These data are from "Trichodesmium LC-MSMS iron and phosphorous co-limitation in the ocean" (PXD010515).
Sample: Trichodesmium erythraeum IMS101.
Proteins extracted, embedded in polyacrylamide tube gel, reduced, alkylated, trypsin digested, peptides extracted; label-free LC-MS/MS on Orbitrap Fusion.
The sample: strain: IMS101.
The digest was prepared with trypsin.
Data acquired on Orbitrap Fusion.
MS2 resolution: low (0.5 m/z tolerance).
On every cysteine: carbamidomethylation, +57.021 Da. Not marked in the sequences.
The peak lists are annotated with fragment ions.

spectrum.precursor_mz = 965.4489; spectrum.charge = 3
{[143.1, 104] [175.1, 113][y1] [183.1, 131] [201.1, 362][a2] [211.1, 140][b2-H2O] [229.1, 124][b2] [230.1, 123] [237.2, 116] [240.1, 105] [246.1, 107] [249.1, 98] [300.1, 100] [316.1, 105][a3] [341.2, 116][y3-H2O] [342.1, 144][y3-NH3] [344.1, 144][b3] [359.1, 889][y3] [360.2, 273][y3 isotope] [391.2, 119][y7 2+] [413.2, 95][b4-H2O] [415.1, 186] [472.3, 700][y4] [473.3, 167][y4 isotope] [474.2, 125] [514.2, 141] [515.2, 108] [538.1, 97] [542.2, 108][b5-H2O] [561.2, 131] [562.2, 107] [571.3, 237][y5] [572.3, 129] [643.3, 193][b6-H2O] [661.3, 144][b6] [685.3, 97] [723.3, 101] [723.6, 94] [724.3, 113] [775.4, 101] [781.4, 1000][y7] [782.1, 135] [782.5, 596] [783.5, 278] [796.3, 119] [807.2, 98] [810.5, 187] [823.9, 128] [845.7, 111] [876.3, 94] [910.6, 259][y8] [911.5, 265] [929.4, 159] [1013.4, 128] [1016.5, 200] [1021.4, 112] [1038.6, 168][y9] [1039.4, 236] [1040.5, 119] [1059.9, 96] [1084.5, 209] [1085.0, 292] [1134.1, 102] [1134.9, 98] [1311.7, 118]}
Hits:
1. DIDSETVDFADNFDGSQQEPLVLPSR	probable, 90%
PTMs: none
Chemical formula: C124H188N32O48
Theoretical neutral mass: 2893.3254 Da
Mass error: -0.2 ppm
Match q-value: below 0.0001
Taxon: Trichodesmium erythraeum
Order not shown by the fragments: D1-I2, S4-T6, V7-Q17, P20-L21, P24-S25